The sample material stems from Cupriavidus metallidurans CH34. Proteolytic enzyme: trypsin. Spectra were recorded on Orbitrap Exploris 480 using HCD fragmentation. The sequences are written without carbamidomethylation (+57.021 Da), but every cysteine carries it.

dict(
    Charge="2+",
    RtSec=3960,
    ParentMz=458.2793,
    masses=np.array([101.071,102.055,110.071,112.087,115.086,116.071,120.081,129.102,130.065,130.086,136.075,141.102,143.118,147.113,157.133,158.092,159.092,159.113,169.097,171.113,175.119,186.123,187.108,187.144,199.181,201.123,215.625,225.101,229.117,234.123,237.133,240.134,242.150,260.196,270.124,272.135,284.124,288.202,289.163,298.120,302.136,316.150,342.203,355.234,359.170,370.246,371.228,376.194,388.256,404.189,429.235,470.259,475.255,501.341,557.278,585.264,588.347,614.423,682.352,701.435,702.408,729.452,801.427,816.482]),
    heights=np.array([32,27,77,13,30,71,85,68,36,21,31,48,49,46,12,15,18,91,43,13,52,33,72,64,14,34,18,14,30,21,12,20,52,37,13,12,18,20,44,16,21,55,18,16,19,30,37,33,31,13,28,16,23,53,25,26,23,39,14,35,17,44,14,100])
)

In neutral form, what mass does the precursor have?
(m/z − 1.00728) × 2 = 914.544 Da.

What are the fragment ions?
- Imm-Q, 101.071
- y1-H2O, 129.102
- y1-NH3, 130.086
- y1, 147.113
- a2, 159.113
- b2-H2O, 169.097
- b2, 187.108
- y2, 260.196
- b3-H2O, 284.124
- b3, 302.136
- int(SDI), 316.150
- int(DIL), 342.203
- int(ILQ), 355.234
- y3-H2O, 370.246
- y3-NH3, 371.228
- y3, 388.256
- int(SDIL), 429.235
- int(DILQ), 470.259
- y4, 501.341
- y5, 614.423
- y6, 729.452
- y7, 816.482

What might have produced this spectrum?
1. VSDILQLK (confidence 0.99)

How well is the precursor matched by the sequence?
A theoretical m/z of 458.2791 puts the error at +0.4 ppm.